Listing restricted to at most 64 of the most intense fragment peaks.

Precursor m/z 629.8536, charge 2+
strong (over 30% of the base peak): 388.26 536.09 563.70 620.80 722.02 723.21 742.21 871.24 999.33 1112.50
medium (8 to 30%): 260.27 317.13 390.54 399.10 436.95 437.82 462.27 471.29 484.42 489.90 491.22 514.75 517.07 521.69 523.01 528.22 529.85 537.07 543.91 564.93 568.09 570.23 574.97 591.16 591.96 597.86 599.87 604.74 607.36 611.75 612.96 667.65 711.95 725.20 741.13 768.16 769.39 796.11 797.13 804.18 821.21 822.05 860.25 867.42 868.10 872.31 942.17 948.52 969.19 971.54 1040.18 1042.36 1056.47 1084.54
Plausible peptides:
- RLETIEEAGLK [very strong, 99%]
Mods: none | Calculated monoisotopic mass: 1257.6929 Da | Mass error: -0.2 ppm | Share of listed intensity explained: 38% | Backbone bonds with an ion: 6 of 10 | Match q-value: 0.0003 | Neutral mass: 1257.693 Da
Annotated peaks: {"y3+": 317.13, "y4+": 388.26, "y5+": 517.07, "y8+": 860.25, "b3+": 399.10, "b6+": 742.21, "b7+": 871.24, "b8+": 942.17, "b9+": 999.33, "b10+": 1112.50, "b6-NH3+": 725.20, "parent-H2O++": 620.80, "b7+ isotope": 872.31}

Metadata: enzyme=trypsin. Mass spectrometer Orbitrap Fusion Lumos, fragmentation CID. Expect fragment mass errors of up to 0.5 m/z.